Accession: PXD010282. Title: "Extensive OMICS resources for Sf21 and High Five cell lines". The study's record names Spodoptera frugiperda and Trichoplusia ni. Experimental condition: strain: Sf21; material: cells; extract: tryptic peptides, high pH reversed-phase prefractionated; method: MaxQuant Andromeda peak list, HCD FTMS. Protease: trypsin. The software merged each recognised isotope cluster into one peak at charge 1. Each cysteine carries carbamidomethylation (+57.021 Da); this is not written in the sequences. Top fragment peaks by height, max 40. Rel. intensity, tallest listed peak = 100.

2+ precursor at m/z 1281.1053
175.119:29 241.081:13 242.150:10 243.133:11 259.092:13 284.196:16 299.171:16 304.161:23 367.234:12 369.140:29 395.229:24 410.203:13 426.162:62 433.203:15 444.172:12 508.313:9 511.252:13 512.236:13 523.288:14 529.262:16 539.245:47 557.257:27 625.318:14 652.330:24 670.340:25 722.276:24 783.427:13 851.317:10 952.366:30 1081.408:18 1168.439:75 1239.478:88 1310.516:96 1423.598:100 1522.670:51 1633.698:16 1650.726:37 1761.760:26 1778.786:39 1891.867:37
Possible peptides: {"EEQGLLLQQVLAASETECEEER": "very high, 99%"}
Mods: only the fixed ones | Elemental formula: C105H173N29O43S | Mass error: -0.1 ppm | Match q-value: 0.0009 | Precursor neutral mass: 2560.196 Da
Peak assignments: {"y12": 1423.60, "y11": 1310.52, "y10": 1239.48, "y9": 1168.44, "b4-H2O": 426.16, "y13": 1522.67, "b5-H2O": 539.25, "y15": 1778.79, "y16": 1891.87, "y14": 1650.73, "y7": 952.37, "b3-H2O": 369.14, "y1": 175.12, "b5": 557.26, "y15-NH3": 1761.76, "b6": 670.34, "y5": 722.28, "b6-H2O": 652.33, "y2": 304.16, "y8": 1081.41, "a5": 529.26, "internal-QGL": 299.17, "internal-GLL": 284.20, "y14-NH3": 1633.70, "y3": 433.20, "b7": 783.43, "b2-H2O": 241.08, "b2": 259.09, "b4": 444.17, "y6": 851.32, "internal-LQ": 242.15}